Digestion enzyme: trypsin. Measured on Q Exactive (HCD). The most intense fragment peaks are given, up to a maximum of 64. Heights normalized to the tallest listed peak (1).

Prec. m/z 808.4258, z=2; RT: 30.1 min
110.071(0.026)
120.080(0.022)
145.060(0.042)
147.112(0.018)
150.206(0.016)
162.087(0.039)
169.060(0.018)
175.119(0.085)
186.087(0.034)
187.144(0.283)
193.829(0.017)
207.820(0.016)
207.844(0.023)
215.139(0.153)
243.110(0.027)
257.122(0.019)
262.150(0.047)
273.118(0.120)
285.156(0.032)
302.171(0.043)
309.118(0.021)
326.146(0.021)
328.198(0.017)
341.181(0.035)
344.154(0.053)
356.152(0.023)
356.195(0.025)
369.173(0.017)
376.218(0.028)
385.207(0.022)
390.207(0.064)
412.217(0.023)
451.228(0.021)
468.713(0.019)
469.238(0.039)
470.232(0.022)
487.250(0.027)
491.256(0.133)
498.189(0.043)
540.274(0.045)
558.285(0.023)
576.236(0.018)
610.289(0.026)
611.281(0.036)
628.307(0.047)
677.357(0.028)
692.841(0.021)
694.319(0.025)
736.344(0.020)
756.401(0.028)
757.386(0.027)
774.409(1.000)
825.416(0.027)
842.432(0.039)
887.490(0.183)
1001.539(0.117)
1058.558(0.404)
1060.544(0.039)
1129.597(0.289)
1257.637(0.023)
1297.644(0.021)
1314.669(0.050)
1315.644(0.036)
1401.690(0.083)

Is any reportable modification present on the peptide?
No, none.

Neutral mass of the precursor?
1614.837 Da; that is (m/z − 1.00728) times 2.

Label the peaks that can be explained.
y1 (175.119) | y2 (262.150) | y4 (390.207) | y5 (491.256) | y7 (677.357) | y8 (774.409) | y9 (887.490) | y10 (1001.539) | y11 (1058.558) | y12 (1129.597) | y13 (1257.637) | y14 (1314.669) | y15 (1401.690) | b2 (215.139) | b3 (302.171) | b5 (487.250) | b6 (558.285) | b9 (842.432) | y8-H2O (756.401) | y8-NH3 (757.386) | y14-NH3 (1297.644) | y15-NH3 2+ (692.841) | b4-H2O (341.181) | b5-H2O (469.238) | b5-NH3 (470.232) | b6-H2O (540.274) | b9-NH3 (825.416) | a2 (187.144) | int. SG (145.060) | int. GQ (186.087) | int. AGN (243.110) | int. GQA (257.122) | int. SGQ (273.118) | int. GNL (285.156) | int. SGQA (344.154) | int. AGNL (356.195) | int. PSVT (385.207) | int. NLPS (412.217)

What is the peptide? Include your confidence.
  TLSGQAGNLPSVTGASR (very high, 99%)

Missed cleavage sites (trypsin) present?
There are none.

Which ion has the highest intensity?
m/z 774.409 corresponds to y8, i.e. the last 8 residues (PSVTGASR), charge 1+.